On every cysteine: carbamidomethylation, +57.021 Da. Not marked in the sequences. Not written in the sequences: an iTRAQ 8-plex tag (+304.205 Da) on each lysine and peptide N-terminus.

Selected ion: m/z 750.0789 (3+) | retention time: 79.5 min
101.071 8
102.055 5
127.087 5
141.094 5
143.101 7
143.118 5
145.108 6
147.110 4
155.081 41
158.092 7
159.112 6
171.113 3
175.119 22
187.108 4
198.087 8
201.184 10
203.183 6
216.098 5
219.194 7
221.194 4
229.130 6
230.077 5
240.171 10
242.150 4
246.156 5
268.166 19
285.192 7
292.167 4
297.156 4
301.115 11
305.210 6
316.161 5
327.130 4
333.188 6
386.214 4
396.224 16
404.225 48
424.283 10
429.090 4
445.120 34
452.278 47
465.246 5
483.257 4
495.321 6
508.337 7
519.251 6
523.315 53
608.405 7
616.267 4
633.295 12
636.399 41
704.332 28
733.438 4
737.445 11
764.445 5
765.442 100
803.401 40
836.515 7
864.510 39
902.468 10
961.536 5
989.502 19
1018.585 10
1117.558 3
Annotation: [(175.119, "y1+"), (246.156, "y2+"), (333.188, "y3+"), (404.225, "y4+"), (519.251, "y5+"), (633.295, "y6+"), (704.332, "y7+"), (803.401, "y8+"), (902.468, "y9+"), (989.502, "y10+"), (1117.558, "y11+"), (452.278, "b1+"), (523.315, "b2+"), (636.399, "b3+"), (765.442, "b4+"), (864.510, "b5+"), (1018.585, "b7+"), (158.092, "y1-NH3+"), (229.130, "y2-NH3+"), (316.161, "y3-NH3+"), (386.214, "y4-H2O+"), (616.267, "y6-NH3+"), (424.283, "a1+"), (495.321, "a2+"), (608.405, "a3+"), (737.445, "a4+"), (836.515, "a5+"), (127.087, "int. PG-CO"), (143.118, "int. GL-CO"), (155.081, "int. PG"), (159.112, "int. SV-CO"), (171.113, "int. GL"), (187.108, "int. SV"), (198.087, "int. QS-H2O"), (216.098, "int. QS"), (230.077, "int. ND"), (242.150, "int. LQ"), (268.166, "int. PGL"), (301.115, "int. AND"), (396.224, "int. PGLQ"), (483.257, "int. PGLQS"), (101.071, "Imm-Q"), (102.055, "Imm-E"), (305.210, "tag ion")]
Best match: FALEVPGLQSVVANDASAR (99%)
Modified residues: only the fixed ones | Molecular formula: C92[13C]7H162N27[15N]O31 | Calculated mass: 2247.2166 Da | Mass error: -0.8 ppm | Intensity explained: 84% | Bonds covered: 17 of 18 | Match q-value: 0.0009 | Precursor neutral mass: 2247.215 Da

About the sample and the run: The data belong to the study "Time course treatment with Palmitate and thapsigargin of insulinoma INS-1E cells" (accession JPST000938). The sample under study is from Rattus rattus. Recorded for this sample: material: INS-1E insulinoma cells; strain: INS-1E. Digestion of the proteins employed trypsin. The spectra come from LTQ Orbitrap Velos, and fragmentation was by HCD.